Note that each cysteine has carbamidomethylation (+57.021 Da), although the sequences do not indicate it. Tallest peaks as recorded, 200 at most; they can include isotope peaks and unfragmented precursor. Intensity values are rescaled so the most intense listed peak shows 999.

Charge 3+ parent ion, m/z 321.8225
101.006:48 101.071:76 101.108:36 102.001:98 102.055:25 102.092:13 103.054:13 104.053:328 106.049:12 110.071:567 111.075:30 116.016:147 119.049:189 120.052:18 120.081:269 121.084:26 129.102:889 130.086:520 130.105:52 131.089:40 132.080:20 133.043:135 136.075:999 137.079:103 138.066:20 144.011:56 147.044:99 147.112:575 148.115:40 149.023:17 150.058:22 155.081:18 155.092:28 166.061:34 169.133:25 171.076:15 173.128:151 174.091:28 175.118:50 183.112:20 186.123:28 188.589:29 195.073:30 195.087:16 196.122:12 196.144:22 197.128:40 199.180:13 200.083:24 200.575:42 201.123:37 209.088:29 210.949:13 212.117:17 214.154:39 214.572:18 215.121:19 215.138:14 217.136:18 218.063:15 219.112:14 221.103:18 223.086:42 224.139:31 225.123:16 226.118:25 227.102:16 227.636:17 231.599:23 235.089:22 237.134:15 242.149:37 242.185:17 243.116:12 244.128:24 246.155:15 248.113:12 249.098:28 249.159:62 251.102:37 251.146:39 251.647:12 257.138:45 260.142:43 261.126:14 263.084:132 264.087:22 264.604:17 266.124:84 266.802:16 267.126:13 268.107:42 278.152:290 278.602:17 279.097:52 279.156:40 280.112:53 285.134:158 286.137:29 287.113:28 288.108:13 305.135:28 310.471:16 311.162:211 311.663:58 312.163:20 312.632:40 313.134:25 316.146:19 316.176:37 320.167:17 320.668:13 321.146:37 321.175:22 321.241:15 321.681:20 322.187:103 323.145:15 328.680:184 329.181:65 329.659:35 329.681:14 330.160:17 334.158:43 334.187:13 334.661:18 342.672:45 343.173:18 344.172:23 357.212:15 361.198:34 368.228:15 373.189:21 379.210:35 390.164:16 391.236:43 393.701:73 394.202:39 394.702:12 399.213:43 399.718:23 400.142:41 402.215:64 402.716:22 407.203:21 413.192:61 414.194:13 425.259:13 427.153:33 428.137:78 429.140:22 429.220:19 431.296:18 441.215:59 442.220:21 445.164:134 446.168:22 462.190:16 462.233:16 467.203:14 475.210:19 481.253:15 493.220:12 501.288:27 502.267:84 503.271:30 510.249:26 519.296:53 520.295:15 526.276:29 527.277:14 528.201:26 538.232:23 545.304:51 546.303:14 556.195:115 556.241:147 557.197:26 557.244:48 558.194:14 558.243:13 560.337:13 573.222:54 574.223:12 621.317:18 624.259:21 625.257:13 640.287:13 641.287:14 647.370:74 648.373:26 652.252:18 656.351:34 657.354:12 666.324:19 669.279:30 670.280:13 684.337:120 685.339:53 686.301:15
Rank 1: CFHQLMK
Confidence: almost certain
Formula: C42H66N12O10S2
Error: -1.0 ppm
Matched intensity: 48%
Cleavages seen: 6 of 6
Species: Homo sapiens
Observed mass: 962.446 Da
Order not fixed by the main ion series: none
Peak assignments:
imm(Q)	101.07
imm(K)	101.11
imm(M)	104.05
imm(H)	110.07
imm(H) isotope	111.08
imm(F)	120.08
imm(F) isotope	121.08
y1-H2O	129.10
y1-NH3	130.09
y1-H2O isotope	130.11
y1-NH3 isotope	131.09
a1	133.04
y1	147.11
y1 isotope	148.12
y3++	196.12
b3++	223.09
y2-H2O	260.14
y2-NH3	261.13
y2	278.15
b4-NH3++	278.60
y2 isotope	279.16
a2	280.11
b4++	287.11
precursor-NH3+++	316.15
y5-NH3++	320.17
y5-NH3++ isotope	320.67
y5++	328.68
y5++ isotope	329.18
y5++ 2nd isotope	329.68
int(QLM)	373.19
int(HQL)	379.21
y3	391.24
y6-NH3++	393.70
y6-NH3++ isotope	394.20
y6-NH3++ 2nd isotope	394.70
y6++	402.22
y6++ isotope	402.72
int(FHQ)	413.19
int(FHQ) isotope	414.19
b3-H2O	427.15
b3	445.16
b3 isotope	446.17
y4-NH3	502.27
y4-NH3 isotope	503.27
int(HQLM)	510.25
y4	519.30
y4 isotope	520.30
int(FHQL)	526.28
int(FHQL) isotope	527.28
b4-NH3	556.20
b4-NH3 isotope	557.20
b4	573.22
b4 isotope	574.22
y5	656.35
y5 isotope	657.35
b5-NH3	669.28
b5-NH3 isotope	670.28
b5	686.30

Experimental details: Biological source: Homo sapiens. Experimental condition: method: strong cation exchange fractionation; extract: strong cation exchange peptide fraction; fraction: SCX fraction X. The proteins were cleaved with trypsin. Frag. method: HCD.